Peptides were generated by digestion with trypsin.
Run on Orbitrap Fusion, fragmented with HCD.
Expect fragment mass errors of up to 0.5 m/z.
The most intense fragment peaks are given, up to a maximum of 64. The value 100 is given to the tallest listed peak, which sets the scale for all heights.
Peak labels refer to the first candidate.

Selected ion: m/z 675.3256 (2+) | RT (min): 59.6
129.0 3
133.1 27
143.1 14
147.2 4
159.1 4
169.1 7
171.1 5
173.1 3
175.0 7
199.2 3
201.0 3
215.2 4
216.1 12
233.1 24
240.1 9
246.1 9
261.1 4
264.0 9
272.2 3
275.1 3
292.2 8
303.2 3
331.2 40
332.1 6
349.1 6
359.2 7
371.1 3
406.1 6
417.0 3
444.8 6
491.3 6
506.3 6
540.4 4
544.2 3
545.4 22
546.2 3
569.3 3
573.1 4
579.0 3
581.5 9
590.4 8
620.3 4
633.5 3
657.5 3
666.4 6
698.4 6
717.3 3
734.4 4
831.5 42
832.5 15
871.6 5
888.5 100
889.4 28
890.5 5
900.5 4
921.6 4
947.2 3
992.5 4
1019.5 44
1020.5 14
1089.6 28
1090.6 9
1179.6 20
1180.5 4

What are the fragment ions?
888.5: y8
1019.5: y9
831.5: y7
331.2: b3
889.4: y8 M+1
1179.6: y10
832.5: y7 M+1
1020.5: y9 M+1
143.1: a2
246.1: y2
590.4: y10++
175.0: y1
359.2: y3
506.3: y4
666.4: precursor-H2O++
444.8: y8++
491.3: a5
171.1: b2
1180.5: y10 M+1
620.3: y5
734.4: y6
717.3: y6-NH3
303.2: a3

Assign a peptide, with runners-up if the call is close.
GIC(+57.02)MGPNNFLAR
Conf.: 0.99

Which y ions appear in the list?
y1, y2, y3, y4, y5, y6, y7, y8, y9 and y10.